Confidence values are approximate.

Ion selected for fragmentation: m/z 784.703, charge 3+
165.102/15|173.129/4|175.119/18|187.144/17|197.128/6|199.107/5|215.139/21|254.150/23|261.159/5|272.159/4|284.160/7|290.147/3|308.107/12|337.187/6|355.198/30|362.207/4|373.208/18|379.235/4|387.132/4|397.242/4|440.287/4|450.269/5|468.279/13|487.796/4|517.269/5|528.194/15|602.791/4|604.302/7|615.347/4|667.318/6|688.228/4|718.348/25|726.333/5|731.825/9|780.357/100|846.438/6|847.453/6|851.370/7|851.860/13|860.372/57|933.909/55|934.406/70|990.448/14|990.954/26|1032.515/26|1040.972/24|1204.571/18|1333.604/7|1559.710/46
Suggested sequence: ASLTLFC(+57.02)PEEGDWKNSNLDR
P(correct): 99%
Other possibilities: nothing close
Monoisotopic mass: 2351.0852 Da
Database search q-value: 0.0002
Identified fragments:
* 175.119 = y1+
* 187.144 = int. LT-CO
* 197.128 = int. LT-H2O
* 215.139 = int. LT
* 254.150 = b3-H2O+
* 261.159 = int. LF
* 272.159 = b3+
* 290.147 = y2+
* 308.107 = int. FC(+57.02)
* 355.198 = b4-H2O+
* 362.207 = int. TLF
* 373.208 = b4+
* 387.132 = int. C(+57.02)PE
* 468.279 = b5-H2O+
* 517.269 = y4+
* 528.194 = int. PEEGD
* 602.791 = y10++
* 604.302 = y5+
* 615.347 = b6-H2O+
* 667.318 = y11++
* 718.348 = y6+
* 731.825 = y12++
* 780.357 = y13++
* 846.438 = y7+
* 851.370 = y14-H2O++
* 851.860 = y14-NH3++
* 860.372 = y14++
* 933.909 = y15++
* 934.406 = y15++ 13C
* 990.448 = y16++
* 990.954 = y16++ 13C
* 1032.515 = y8+
* 1040.972 = y17++
* 1204.571 = y10+
* 1333.604 = y11+
* 1559.710 = y13+

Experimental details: Species in the dataset: Homo sapiens and Mus musculus. Sample conditions: material: fetal cortex; time: third trimester; extract: postsynaptic density fraction. Protease for the digest: trypsin. Instrument used: Q Exactive. Fragmentation used: HCD.